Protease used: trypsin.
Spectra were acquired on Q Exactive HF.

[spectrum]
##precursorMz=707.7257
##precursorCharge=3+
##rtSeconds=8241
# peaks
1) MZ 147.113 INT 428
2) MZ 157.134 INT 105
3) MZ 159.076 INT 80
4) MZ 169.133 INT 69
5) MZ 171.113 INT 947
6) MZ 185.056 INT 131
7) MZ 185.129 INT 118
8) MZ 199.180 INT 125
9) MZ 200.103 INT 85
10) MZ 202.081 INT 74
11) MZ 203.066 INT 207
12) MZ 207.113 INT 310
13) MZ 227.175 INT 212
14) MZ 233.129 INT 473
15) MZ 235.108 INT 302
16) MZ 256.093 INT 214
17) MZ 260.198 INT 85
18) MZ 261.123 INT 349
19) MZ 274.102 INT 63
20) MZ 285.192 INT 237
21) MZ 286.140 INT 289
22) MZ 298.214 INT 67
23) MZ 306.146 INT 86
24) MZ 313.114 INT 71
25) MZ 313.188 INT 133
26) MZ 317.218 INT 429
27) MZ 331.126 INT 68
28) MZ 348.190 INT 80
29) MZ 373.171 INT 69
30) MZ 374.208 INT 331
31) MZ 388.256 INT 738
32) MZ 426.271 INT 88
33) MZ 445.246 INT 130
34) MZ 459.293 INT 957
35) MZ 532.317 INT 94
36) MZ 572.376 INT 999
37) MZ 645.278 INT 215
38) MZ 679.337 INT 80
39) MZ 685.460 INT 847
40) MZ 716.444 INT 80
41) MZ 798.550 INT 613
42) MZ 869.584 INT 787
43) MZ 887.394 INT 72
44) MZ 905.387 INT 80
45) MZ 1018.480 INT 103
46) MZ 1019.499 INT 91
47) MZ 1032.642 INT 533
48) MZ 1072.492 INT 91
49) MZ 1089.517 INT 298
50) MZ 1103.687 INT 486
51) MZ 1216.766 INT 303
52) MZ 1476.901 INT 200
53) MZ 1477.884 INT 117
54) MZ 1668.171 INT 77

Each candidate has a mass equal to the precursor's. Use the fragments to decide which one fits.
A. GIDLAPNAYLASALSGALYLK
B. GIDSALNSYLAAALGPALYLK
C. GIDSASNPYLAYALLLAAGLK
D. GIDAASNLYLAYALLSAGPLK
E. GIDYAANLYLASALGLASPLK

The answer is C, GIDSASNPYLAYALLLAAGLK.

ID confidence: almost certain
Fragment ions: {"147.113": "y1", "260.198": "y2", "317.218": "y3", "388.256": "y4", "459.293": "y5", "572.376": "y6", "685.460": "y7", "798.550": "y8", "869.584": "y9", "1032.642": "y10", "1103.687": "y11", "1216.766": "y12", "1476.901": "y14", "171.113": "b2", "286.140": "b3", "373.171": "b4", "645.278": "b7", "905.387": "b9", "1018.480": "b10", "1089.517": "b11", "887.394": "b9-H2O", "1072.492": "b11-NH3", "157.134": "internal LA-CO", "159.076": "internal SA", "185.056": "internal DS-H2O", "185.129": "internal LA", "199.180": "internal LL-CO", "200.103": "internal AAG", "202.081": "internal SN", "203.066": "internal DS", "207.113": "internal AY-CO", "227.175": "internal LL", "233.129": "internal PY-CO", "235.108": "internal AY", "256.093": "internal DSA-H2O", "261.123": "internal PY", "274.102": "internal DSA", "298.214": "internal ALL", "306.146": "internal AYA", "313.188": "internal LAAG", "348.190": "internal YLA", "374.208": "internal PYL", "445.246": "internal PYLA"}